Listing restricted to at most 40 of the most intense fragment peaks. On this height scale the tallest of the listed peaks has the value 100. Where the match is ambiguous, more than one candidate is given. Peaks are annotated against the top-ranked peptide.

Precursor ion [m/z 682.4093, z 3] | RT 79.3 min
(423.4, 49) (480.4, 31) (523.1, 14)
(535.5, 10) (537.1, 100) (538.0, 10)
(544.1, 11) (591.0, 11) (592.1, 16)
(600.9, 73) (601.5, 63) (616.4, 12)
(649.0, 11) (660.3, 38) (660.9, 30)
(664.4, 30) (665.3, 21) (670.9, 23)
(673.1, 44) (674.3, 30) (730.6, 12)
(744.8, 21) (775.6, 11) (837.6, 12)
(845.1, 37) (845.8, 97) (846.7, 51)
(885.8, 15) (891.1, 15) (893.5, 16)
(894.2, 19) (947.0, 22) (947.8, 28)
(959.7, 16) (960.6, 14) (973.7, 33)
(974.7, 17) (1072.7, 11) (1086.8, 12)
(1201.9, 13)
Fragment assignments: 845.8 (y7); 423.4 (y7^2); 973.7 (y8); 1086.8 (y9); 544.1 (y9^2); 885.8 (y15^2); 959.7 (b8); 480.4 (b8^2); 1072.7 (b9); 537.1 (b9^2); 600.9 (b10^2); 947.0 (b16^2); 592.1 (b10-H2O^2); 730.6 (b6 or y6-H2O); 846.7 (y7 iso1); 974.7 (y8 iso1)
Likeliest peptide: LR(+6.02)PEDITQIQPQQLLLK(+6.02)
Certainty: 0.85
PTMs: a heavy SILAC label on R2 and a heavy SILAC label on K17; Molecular formula: C79[13C]12H157N25O27; Calculated monoisotopic mass: 2044.2083 Da; Precursor error: -1.1 ppm; Matched intensity: 52%; Cleavages seen: 5 of 16; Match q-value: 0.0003; Source protein: Integrin beta-1 (Itgb1, P09055); Species: Mus musculus; Precursor neutral mass: 2044.206 Da; Residues the ladder does not order: L1-R2, P3-Q8, P11-L16

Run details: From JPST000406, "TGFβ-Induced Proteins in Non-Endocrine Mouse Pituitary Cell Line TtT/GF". The sample material stems from Mus musculus. Cleaved with trypsin. Recorded on LTQ Orbitrap. Fragment tolerance: 0.5 m/z.